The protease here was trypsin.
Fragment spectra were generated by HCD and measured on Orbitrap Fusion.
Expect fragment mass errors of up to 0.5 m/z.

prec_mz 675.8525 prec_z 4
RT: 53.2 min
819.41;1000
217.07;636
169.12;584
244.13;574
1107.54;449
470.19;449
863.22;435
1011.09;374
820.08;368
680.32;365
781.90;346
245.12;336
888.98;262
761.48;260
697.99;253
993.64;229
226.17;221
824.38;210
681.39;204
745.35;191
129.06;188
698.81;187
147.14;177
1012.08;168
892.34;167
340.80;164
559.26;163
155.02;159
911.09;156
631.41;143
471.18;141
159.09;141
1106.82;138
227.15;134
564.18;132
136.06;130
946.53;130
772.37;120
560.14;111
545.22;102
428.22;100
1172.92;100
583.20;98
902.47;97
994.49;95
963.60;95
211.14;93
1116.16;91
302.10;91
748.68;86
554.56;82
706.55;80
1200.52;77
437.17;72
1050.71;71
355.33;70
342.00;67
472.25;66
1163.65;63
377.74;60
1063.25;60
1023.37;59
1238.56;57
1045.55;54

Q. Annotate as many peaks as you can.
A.
- 129.06: y1-H2O
- 147.14: y1
- 217.07: a2
- 226.17: y2-H2O
- 244.13: y2
- 340.80: y6 2+
- 470.19: y4
- 471.18: y4 isotope
- 564.18: b14 3+
- 583.20: y5
- 631.41: b16 3+
- 680.32: y6
- 681.39: y6 isotope
- 748.68: y19 3+
- 761.48: b12 2+
- 781.90: y20 3+
- 819.41: y21 3+
- 863.22: y22 3+
- 911.09: b15 2+
- 946.53: b16 2+
- 993.64: y17 2+
- 1011.09: b17 2+
- 1050.71: b18-H2O 2+
- 1107.54: b19-H2O 2+ or b19-NH3 2+
- 1116.16: b19 2+

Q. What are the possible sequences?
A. LMLVEEELRRDHPAMAEPLPEPK (confident, 99%)

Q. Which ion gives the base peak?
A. Assignment for m/z 819.41: y21 3+, i.e. the last 21 residues (LVEEELRRDHPAMAEPLPEPK), charge 3+.

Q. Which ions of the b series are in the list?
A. b12, b14, b15, b16, b17 and b19.

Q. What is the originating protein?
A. Ras/Rap GTPase-activating protein SynGAP (Syngap1, F6SEU4), residues 1263 to 1285.

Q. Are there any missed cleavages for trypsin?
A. 2: after R9 and R10.